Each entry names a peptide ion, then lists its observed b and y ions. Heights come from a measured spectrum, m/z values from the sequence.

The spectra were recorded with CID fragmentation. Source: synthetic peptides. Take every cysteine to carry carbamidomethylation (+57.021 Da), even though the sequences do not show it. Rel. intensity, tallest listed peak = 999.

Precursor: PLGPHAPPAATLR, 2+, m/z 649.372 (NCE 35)
211.144 11 (b2)
268.166 12 (b3)
287.161 1 (b6^2)
288.203 6 (y2)
363.219 81 (y7^2)
365.218 5 (b4)
384.214 1 (b8^2)
389.251 12 (y3)
455.251 6 (b10^2)
460.288 12 (y4)
467.267 88 (y9^2)
502.277 102 (b5)
505.775 9 (b11^2)
515.793 112 (y10^2)
531.325 12 (y5)
544.304 283 (y11^2)
562.317 12 (b12^2)
573.314 436 (b6)
600.846 121 (y12^2)
628.378 47 (y6)
670.367 11 (b7)
725.430 999 (y7)
767.420 4 (b8)
796.468 238 (y8)
838.457 12 (b9)
909.494 16 (b10)
933.526 35 (y9)
1010.542 8 (b11)
1030.579 29 (y10)
1087.601 43 (y11)
1123.626 36 (b12)
1200.685 2 (y12)

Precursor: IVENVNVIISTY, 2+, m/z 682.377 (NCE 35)
182.081 1 (y1)
213.160 15 (b2)
283.129 107 (y2)
342.202 67 (b3)
370.161 332 (y3)
456.245 68 (b4)
483.245 209 (y4)
555.314 323 (b5)
596.329 999 (y5)
669.357 138 (b6)
695.397 48 (y6)
768.425 847 (b7)
809.440 286 (y7)
881.509 274 (b8)
908.509 66 (y8)
994.593 578 (b9)
1022.552 120 (y9)
1081.625 76 (b10)
1151.594 60 (y10)
1182.673 224 (b11)
1250.663 10 (y11)

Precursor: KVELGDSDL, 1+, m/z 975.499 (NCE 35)
334.161 5 (y3)
357.213 72 (b3)
449.188 9 (y4)
470.297 154 (b4)
506.209 36 (y5)
527.319 70 (b5)
619.293 219 (y6)
642.346 664 (b6)
729.378 148 (b7)
748.336 121 (y7)
844.405 999 (b8)
847.404 80 (y8)

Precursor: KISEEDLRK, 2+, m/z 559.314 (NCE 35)
242.186 55 (b2)
266.166 1 (y4^2)
294.155 7 (b5^2)
303.214 43 (y2)
329.218 12 (b3)
330.687 8 (y5^2)
395.209 10 (y6^2)
408.211 6 (b7^2)
416.298 969 (y3)
438.725 96 (y7^2)
458.261 69 (b4)
486.261 128 (b8^2)
495.267 999 (y8^2)
531.325 100 (y4)
587.304 37 (b5)
660.367 136 (y5)
702.330 954 (b6)
789.410 76 (y6)
815.415 21 (b7)
876.442 846 (y7)
971.516 65 (b8)
989.526 371 (y8)

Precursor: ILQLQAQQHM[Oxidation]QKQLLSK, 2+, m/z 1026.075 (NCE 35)
347.229 71 (y3)
355.234 227 (b3)
460.313 164 (y4)
468.318 149 (b4)
496.284 7 (y8^2)
588.372 229 (y5)
596.377 163 (b5)
667.414 342 (b6)
668.346 71 (b11^2)
692.872 32 (y11^2)
716.466 229 (y6)
728.390 68 (y12^2)
732.393 107 (b12^2)
792.420 81 (y13^2)
795.472 143 (b7)
796.422 262 (b13^2)
844.525 278 (y7)
848.962 284 (y14^2)
852.964 551 (b14^2)
909.506 999 (b15^2)
912.991 276 (y15^2)
923.531 211 (b8)
953.022 519 (b16^2)
969.533 80 (y16^2)
991.560 256 (y8)
1060.590 283 (b9)
1128.619 364 (y9)
1207.625 196 (b10)
1256.678 199 (y10)
1335.684 361 (b11)
1384.737 190 (y11)
1455.774 260 (y12)
1463.779 288 (b12)
1583.832 79 (y13)
1591.837 89 (b13)
1696.916 27 (y14)
1704.921 124 (b14)
1818.005 26 (b15)

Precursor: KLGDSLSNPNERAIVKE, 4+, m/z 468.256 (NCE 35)
148.060 13 (y1)
150.108 1 (b3^2)
188.116 1 (y3^2)
239.154 1 (y6^3)
242.186 37 (b2)
244.658 4 (y4^2)
251.137 60 (b5^2)
276.155 24 (y2)
280.176 3 (y5^2)
282.168 2 (y7^3)
299.208 99 (b3)
307.679 187 (b6^2)
351.195 243 (b7^2)
352.533 670 (y9^3)
358.227 20 (y6^2)
375.224 23 (y3)
408.217 223 (b8^2)
414.235 124 (b4)
422.748 24 (y7^2)
437.893 15 (b12^3)
456.743 51 (b9^2)
457.253 55 (y12^3)
479.769 62 (y8^2)
486.263 47 (y13^3)
488.308 12 (y4)
499.267 12 (b14^3)
501.267 282 (b5)
524.606 2 (y14^3)
543.613 18 (y15^3)
559.345 10 (y5)
574.988 40 (b16^3)
578.286 14 (b11^2)
581.307 56 (y16^3)
585.317 440 (y10^2)
614.351 278 (b6)
628.833 999 (y11^2)
656.336 3 (b12^2)
685.375 29 (y12^2)
691.855 15 (b13^2)
701.383 70 (b7)
715.446 2 (y6)
748.397 2 (b14^2)
786.405 1 (y14^2)
814.916 1 (y15^2)
815.426 68 (b8)
844.489 1 (y7)
912.479 1 (b9)
958.532 1 (y8)
1026.521 1 (b10)
1055.584 1 (y9)

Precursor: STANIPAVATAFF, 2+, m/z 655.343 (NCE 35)
260.124 1 (b3)
313.155 72 (y2)
374.167 20 (b4)
384.192 19 (y3)
485.239 72 (y4)
487.251 453 (b5)
556.277 229 (y5)
584.304 26 (b6)
655.341 2 (b7)
655.345 2 (y6)
726.382 16 (y7)
754.409 219 (b8)
823.435 999 (y8)
825.446 105 (b9)
926.494 28 (b10)
936.519 36 (y9)
997.531 108 (b11)
1050.562 8 (y10)
1121.599 2 (y11)
1144.600 49 (b12)

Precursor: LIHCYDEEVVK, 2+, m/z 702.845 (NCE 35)
227.175 3 (b2)
246.181 10 (y2)
302.171 1 (y5^2)
344.168 1 (b5^2)
345.250 11 (y3)
364.234 59 (b3)
401.681 1 (b6^2)
441.216 1 (y7^2)
466.203 1 (b7^2)
474.292 22 (y4)
521.232 9 (y8^2)
524.265 17 (b4)
530.724 6 (b8^2)
580.258 16 (b9^2)
589.761 999 (y9^2)
603.335 59 (y5)
629.792 3 (b10^2)
646.303 54 (y10^2)
687.328 14 (b5)
718.362 24 (y6)
802.355 39 (b6)
881.425 90 (y7)
931.398 17 (b7)
1041.456 195 (y8)
1060.440 31 (b8)
1159.509 48 (b9)
1178.515 59 (y9)
1258.577 36 (b10)
1291.599 1 (y10)

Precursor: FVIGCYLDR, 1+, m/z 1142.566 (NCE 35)
360.228 244 (b3)
566.293 424 (y4)
577.280 233 (b5)
726.324 345 (y5)
740.344 615 (b6)
783.345 703 (y6)
853.428 368 (b7)
896.429 641 (y7)
968.455 999 (b8)
995.498 287 (y8)

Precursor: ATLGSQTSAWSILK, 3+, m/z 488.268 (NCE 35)
147.113 175 (y1)
173.092 210 (b2)
187.144 17 (y3^2)
260.197 413 (y2)
286.176 99 (b3)
343.198 40 (b4)
373.281 25 (y3)
430.230 89 (b5)
453.258 96 (y8^2)
460.313 444 (y4)
517.287 999 (y9^2)
558.288 755 (b6)
589.314 66 (y11^2)
645.856 32 (y12^2)
646.392 32 (y5)
659.336 583 (b7)
696.380 86 (y13^2)
717.429 4 (y6)
746.368 33 (b8)
804.461 9 (y7)
817.405 43 (b9)
905.509 5 (y8)
1003.484 5 (b10)
1090.516 28 (b11)
1203.600 31 (b12)